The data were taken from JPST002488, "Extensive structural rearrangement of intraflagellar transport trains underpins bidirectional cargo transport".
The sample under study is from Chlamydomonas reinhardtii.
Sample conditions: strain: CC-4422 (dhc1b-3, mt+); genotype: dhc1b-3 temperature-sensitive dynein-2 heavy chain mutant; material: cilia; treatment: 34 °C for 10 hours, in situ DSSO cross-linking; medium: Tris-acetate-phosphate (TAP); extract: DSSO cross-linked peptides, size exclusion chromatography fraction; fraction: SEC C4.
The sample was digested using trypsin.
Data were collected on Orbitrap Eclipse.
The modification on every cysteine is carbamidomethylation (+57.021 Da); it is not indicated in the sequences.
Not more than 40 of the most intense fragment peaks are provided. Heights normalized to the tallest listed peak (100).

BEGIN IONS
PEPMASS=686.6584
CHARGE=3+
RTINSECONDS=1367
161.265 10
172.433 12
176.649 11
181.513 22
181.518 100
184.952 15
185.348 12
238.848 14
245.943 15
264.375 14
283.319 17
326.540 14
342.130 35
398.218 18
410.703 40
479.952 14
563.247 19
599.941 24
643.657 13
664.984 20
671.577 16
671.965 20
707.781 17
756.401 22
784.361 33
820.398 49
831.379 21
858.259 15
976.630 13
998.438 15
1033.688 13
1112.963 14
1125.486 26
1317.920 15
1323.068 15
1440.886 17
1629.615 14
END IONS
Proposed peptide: FLHGEAEPEDLPADSM(+15.99)KR
How sure: 0.60
Measured neutral mass: 2056.953 Da
Peaks accounted for:
- y7, 820.40
- y7(2+), 410.70
- int(PED), 342.13
- b7, 784.36
- b10, 1125.49
- y16(3+), 599.94
- y7-64, 756.40
- b10(2+), 563.25
- b3, 398.22